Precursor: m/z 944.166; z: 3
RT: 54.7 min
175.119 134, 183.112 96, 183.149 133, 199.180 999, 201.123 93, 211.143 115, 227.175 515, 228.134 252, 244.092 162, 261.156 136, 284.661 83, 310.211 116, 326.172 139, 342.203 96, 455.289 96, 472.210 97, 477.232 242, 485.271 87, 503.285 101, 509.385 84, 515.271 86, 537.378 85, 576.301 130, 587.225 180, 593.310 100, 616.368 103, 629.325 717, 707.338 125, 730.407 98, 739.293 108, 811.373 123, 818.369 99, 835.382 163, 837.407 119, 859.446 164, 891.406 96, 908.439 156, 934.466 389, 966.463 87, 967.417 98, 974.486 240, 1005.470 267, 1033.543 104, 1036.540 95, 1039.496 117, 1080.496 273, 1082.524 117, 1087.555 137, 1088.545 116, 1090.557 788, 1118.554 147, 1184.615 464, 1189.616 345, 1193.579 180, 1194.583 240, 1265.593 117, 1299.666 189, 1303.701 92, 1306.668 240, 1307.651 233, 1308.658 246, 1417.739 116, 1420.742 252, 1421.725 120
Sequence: LILDIENSHVGDLINPLDENLENIK
ID confidence: fairly confident
PTMs: none; Elemental formula: C124H204N32O43; Monoisotopic mass: 2829.4760 Da; Matched intensity: 28%; Bonds covered: 10 of 24; Protein: rDNA transcriptional regulator POL5 (POL5, P39985); Protein positions: 563-587
Matched peaks:
199.18,a2
227.18,b2
1184.62,y10
1306.67,b12
974.49,y8
859.45,y7
326.17,internal PLD
1087.56,y9
616.37,y5
503.29,y4
730.41,y6
455.29,b4
342.20,internal ILD
485.27,y4-H2O

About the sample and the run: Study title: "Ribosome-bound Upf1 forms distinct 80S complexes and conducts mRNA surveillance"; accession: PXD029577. Taxonomy: Saccharomyces cerevisiae. Sample details: method: Orbitrap Fusion Lumos, C-terminal FLAG tag dataset. Digestion of the proteins employed trypsin.